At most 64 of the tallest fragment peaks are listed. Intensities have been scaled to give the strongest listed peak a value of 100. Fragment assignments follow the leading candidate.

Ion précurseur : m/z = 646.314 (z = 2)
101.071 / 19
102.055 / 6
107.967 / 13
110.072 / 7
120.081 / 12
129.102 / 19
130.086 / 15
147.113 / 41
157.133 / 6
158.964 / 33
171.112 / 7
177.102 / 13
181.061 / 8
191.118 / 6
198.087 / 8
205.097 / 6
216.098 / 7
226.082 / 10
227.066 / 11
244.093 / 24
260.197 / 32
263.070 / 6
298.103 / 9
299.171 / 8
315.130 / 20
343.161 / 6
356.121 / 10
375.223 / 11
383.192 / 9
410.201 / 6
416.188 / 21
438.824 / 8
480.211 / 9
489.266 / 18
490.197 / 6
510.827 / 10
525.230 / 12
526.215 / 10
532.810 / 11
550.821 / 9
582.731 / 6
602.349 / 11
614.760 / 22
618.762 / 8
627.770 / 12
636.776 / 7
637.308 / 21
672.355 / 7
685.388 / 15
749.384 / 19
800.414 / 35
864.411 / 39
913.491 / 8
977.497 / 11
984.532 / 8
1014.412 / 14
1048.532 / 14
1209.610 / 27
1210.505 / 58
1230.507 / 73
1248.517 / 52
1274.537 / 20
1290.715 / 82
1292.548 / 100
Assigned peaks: 101.071: a1 | 129.102: y1-H2O | 130.086: y1-NH3 | 147.113: y1 | 216.098: a2 | 226.082: b2-H2O | 227.066: b2-NH3 | 244.093: b2 | 260.197: y2 | 298.103: b3-NH3 | 315.130: b3 | 343.161: internal-IND | 375.223: y3 | 410.201: b4-H2O | 489.266: y4 | 490.197: internal-DM(+15.99)IN | 525.230: b5-H2O | 526.215: b5-NH3 | 602.349: y5 | 637.308: precursor-H2O++ | 685.388: y6-CH4SO | 749.384: y6 | 800.414: y7-CH4SO | 864.411: y7 | 913.491: y8-CH4SO | 977.497: y8 | 984.532: y9-CH4SO | 1014.412: b9-H2O | 1048.532: y9
Leading candidate: QDALDM(+15.99)INDLK
Confidence: 0.99
Chemical formula: C53H90N14O21S
Calculated monoisotopic mass: 1290.6126 Da
Bond coverage: 9 of 10
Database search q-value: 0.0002
Taxon: Nitrososphaera viennensis
Order taken from the database: Q1-D2

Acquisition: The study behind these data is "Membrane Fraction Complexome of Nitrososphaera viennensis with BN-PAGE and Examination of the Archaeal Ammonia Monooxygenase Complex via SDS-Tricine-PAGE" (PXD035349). Organism: Nitrososphaera viennensis EN76. Experimental condition: strain: EN76; material: membrane fraction; medium: freshwater medium with ammonium chloride and pyruvate; setting: continuous bioreactor culture; extract: n-dodecyl-beta-D-maltoside solubilised membrane proteins, gel bands. enzyme=trypsin. Instrument: Q Exactive HF. Fragment peaks have been charge-reduced to 1+ wherever their charge could be determined.